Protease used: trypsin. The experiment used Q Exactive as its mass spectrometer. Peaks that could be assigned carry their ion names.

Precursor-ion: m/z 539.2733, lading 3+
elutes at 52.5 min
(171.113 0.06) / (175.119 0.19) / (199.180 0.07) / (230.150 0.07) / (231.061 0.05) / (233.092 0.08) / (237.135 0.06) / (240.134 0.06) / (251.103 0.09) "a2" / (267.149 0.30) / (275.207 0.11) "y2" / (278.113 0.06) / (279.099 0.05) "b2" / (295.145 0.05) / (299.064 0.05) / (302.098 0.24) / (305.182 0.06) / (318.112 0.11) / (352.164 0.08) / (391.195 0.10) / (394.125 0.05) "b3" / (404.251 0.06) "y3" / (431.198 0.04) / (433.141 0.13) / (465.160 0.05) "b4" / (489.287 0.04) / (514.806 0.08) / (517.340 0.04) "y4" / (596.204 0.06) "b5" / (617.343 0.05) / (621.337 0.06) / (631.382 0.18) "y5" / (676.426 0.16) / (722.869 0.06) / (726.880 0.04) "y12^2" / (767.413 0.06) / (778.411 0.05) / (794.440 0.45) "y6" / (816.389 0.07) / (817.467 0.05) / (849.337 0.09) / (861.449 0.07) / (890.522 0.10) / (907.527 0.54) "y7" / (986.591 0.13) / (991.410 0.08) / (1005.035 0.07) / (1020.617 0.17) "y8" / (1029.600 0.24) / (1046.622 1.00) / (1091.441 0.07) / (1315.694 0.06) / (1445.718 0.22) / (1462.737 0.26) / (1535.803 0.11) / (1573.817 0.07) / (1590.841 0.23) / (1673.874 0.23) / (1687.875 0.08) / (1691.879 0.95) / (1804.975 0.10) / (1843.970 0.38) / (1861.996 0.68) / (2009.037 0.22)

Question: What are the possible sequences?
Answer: YDDAMIIYNIEKK
P(correct): 99%

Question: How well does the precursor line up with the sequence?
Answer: The error is +1.1 ppm relative to the theoretical m/z of 539.2727.

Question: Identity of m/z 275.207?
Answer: You are looking at y2 at m/z 275.207, which corresponds to the last 2 residues (KK), charge 1+.